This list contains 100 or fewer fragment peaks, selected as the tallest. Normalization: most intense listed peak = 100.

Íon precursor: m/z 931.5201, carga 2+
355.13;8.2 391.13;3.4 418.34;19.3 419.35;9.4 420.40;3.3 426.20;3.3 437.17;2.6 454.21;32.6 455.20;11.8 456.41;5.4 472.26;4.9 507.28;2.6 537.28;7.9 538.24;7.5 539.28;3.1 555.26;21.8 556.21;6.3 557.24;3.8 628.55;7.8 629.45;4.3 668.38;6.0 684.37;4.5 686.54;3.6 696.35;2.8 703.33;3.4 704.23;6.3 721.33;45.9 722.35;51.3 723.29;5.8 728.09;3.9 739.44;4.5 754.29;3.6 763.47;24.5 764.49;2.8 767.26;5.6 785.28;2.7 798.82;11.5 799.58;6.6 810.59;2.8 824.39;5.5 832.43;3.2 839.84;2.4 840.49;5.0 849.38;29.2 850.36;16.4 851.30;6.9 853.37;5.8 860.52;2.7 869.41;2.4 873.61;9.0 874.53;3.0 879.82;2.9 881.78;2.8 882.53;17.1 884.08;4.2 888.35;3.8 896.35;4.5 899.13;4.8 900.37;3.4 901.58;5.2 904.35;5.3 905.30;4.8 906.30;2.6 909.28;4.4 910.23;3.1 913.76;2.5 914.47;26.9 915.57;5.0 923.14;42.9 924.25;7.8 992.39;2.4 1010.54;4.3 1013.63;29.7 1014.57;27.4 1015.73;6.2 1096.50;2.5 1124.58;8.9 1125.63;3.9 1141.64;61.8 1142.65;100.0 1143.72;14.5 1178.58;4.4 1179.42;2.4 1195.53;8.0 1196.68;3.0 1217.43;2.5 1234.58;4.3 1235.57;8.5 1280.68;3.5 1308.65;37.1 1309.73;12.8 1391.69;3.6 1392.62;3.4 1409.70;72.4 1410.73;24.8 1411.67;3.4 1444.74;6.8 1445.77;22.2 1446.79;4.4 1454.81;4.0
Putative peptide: (tmtpro)-LPIGNTIQPSQAATF
Est. probability: 0.99
Mods: a TMTpro tag on the N-terminus
Theoretical neutral mass: 1861.0270 Da
Error: -0.7 ppm
Intensity explained: 29%
Cleavages seen: 5 of 14
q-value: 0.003
From protein: U4/U6 small nuclear ribonucleoprotein Prp3 (PRPF3, O43395)
Protein positions: 181-195
Taxon: Homo sapiens
Measured neutral mass: 1861.026 Da
Termini: one end was not made by the enzyme
Residues the ladder does not order: P2-I3, G4-I7, P9-S10, Q11-F15
Fragment annotation:
- y5, 537.28
- y7, 721.33
- y8, 849.38
- y12, 1234.58
- y14, 1444.74
- b1, 418.34
- b3, 628.55
- b7, 1013.63
- b8, 1141.64
- y4-H2O, 391.13
- y7-H2O, 703.33
- y8-NH3, 832.43
- b6-H2O, 882.53
- b8-NH3, 1124.58
- b10-NH3, 1308.65
- y8 isotope, 850.36
- b8-NH3 isotope, 1125.63
- b10-NH3 isotope, 1309.73

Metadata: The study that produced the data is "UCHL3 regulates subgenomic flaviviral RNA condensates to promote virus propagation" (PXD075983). Sample origin: Homo sapiens. Sample conditions: strain: HEK293; material: streptavidin pulldown of cell lysate; extract: biotinylated proteins (BASU proximity labelling, streptavidin enrichment); mixed conditions: ZIKV sfRNA-BoxB or control RNA motif, Zika virus or mock infection. Digestion protease: trypsin. Mass spectrometer: Q Exactive HF. Fragmentation method: CID. Fragments were measured at unit resolution, so match them within 0.5 m/z.